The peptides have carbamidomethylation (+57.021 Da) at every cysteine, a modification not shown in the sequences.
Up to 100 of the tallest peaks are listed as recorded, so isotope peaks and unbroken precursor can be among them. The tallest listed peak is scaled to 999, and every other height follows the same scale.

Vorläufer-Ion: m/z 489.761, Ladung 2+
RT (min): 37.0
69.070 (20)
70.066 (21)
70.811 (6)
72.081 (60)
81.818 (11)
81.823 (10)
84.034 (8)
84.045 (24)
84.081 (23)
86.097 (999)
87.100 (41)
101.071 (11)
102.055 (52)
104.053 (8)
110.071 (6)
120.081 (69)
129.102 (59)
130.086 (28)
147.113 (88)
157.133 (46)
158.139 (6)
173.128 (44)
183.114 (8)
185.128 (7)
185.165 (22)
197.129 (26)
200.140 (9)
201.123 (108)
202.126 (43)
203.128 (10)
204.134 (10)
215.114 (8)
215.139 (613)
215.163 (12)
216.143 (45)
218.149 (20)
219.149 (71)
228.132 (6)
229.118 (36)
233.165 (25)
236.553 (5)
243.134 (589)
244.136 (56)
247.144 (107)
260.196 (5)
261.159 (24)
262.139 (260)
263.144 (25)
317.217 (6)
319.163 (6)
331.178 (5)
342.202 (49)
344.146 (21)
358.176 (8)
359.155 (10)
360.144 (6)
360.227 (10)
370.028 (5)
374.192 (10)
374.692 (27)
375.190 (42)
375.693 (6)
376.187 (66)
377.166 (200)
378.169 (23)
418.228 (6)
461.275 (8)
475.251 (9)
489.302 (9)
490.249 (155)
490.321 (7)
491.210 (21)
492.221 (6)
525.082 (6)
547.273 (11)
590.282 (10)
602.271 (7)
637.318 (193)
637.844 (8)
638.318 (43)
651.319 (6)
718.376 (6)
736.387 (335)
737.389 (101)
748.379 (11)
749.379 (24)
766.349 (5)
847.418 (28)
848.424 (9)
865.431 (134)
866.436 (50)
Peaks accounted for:
  147.11 y1 +K
  262.14 y2 +D
  377.17 y3 +D
  637.32 y5 +FI
  319.16 y5++
  736.39 y6 +V
  865.43 y7 +E
  243.13 b2 +IE
  342.20 b3 +V
  129.10 y1-H2O
  130.09 y1-NH3
  359.16 y3-H2O
  360.14 y3-NH3
  718.38 y6-H2O
  847.42 y7-H2O
  215.14 a2
  201.12 internal EV-CO
  219.15 internal VF-CO
  229.12 internal EV
  233.17 internal FI-CO
  247.14 internal VF
  261.16 internal FI
  344.15 internal IDD
  358.18 internal EVF-H2O
  360.23 internal VFI
  376.19 internal EVF
  475.25 internal VFID
  491.21 internal FIDD
  72.08 imm V
  84.05 imm E-H2O
  84.08 imm K-NH3
  86.10 imm L/I
  102.06 imm E
  120.08 imm F
  87.10 imm L/I isotope
  216.14 a2 isotope
  244.14 b2 isotope
  263.14 y2 isotope
  378.17 y3 isotope
  638.32 y5 isotope
  737.39 y6 isotope
  848.42 y7-H2O isotope
  866.44 y7 isotope
Interpretation: IEVFIDDK [99%]
PTMs: none
Monoisotopic mass: 977.5070 Da
Intensity explained: 86%
Cleavages seen: 6 of 7
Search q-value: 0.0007
From protein: NADH-ubiquinone oxidoreductase 75 kDa subunit, mitochondrial (PSYICH_LOCUS8781, A0A9P0D0V9)
Organism: Psylliodes chrysocephalus
Precursor neutral mass: 977.507 Da

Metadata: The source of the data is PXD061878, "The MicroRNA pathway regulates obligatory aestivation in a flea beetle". The sample derives from Psylliodes chrysocephalus. Experimental condition: material: whole body, adult females (pool of 4). Cleaved with trypsin. Tandem mass spectra were obtained on Q Exactive by means of HCD fragmentation.